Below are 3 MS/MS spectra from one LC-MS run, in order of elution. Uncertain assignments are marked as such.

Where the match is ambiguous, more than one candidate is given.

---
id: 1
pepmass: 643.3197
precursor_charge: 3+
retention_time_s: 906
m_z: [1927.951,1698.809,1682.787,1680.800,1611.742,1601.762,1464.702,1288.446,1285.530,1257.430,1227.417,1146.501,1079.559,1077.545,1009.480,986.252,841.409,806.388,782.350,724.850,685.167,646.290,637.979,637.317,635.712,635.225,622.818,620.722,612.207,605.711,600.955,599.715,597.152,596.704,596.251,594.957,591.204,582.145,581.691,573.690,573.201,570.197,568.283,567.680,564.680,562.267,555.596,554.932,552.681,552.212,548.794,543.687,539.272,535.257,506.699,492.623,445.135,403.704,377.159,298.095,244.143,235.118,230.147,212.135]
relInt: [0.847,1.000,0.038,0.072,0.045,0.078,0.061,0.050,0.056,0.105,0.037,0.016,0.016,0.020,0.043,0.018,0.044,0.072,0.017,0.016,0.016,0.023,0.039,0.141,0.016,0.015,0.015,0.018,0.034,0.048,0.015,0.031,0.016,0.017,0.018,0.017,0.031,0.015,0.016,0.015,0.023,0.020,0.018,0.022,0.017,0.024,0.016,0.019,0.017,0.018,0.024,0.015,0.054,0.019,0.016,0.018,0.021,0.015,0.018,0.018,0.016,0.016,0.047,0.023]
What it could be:
1) TKPHC(cam)NIGTIGH(cam)VDHGK - 0.15
2) TKPHC(cam)NIGTIGHVDH(cam)GK - 0.15
3) TKPHC(cam)NIGTIGHVDHGK(cam) - 0.05
Fragment ions (best match): 806.388 [y7] | 403.704 [y7(2+)] | 1077.545 [y10] | 539.272 [y10(2+)] | 1464.702 [y13] | 1601.762 [y14] | 1698.809 [y15] | 230.147 [b2] | 1009.480 [b9] | 1680.800 [y15-H2O] | 841.409 [y15-NH3(2+)] | 637.317 [p-H2O(3+)] | 1927.951 [p] | 235.118 [internal PH] | 298.095 [internal HC(cam)]

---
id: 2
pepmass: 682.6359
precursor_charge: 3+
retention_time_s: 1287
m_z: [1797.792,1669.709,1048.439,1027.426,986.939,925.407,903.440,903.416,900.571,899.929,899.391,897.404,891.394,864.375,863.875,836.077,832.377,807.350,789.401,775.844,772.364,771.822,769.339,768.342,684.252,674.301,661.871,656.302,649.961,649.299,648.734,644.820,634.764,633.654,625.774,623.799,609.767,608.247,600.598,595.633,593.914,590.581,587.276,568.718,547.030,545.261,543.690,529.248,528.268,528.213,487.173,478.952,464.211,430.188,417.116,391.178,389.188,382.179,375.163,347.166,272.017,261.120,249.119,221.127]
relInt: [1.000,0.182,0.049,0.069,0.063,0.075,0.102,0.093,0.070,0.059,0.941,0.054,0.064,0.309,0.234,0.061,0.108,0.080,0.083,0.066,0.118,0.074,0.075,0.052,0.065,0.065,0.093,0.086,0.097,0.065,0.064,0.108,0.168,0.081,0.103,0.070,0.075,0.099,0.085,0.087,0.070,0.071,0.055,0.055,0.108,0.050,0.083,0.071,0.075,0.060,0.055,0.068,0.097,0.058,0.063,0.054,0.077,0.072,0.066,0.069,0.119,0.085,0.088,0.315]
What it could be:
1) TFAGGADDYM(ox)TKPFHKDE - 0.65
Fragment ions: 391.178 [y3] | 772.364 [y6] | 656.302 [y10(2+)] | 1669.709 [y14] | 863.875 [y15(2+)] | 1797.792 [y16] | 899.391 [y16(2+)] | 249.119 [b2] | 221.127 [a2] | 864.375 [y15(2+) 13C]

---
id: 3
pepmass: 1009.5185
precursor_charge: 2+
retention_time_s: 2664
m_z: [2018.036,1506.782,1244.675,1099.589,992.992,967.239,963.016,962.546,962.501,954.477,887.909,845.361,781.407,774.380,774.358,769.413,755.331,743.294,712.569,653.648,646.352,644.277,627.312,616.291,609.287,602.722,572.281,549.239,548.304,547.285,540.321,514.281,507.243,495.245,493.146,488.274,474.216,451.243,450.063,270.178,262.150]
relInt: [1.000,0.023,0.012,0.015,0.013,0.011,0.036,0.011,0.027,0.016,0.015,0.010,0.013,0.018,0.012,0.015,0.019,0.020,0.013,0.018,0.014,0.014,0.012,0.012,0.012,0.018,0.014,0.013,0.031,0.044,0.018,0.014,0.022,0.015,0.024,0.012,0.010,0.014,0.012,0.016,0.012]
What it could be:
1) PSSIQGGFNSGNLLVGDISR - 0.85
Modified residues: none | Theoretical neutral mass: 2017.0229 Da | Mass error: -0.2 ppm | Matched intensity: 66% | Specificity: one end was not made by the enzyme
Fragment ions: 262.150 [y2] | 547.285 [y5] | 646.352 [y6] | 627.312 [b7] | 774.380 [b8] | 2018.036 [p]

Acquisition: Sample from Caulobacter vibrioides NA1000. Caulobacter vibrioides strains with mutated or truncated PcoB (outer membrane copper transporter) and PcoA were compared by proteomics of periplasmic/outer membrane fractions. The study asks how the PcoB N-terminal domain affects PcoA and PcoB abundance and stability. Sample conditions: strain: NA1000; medium: PYE. Protein digestion was performed with trypsin. Instrument | timsTOF Pro.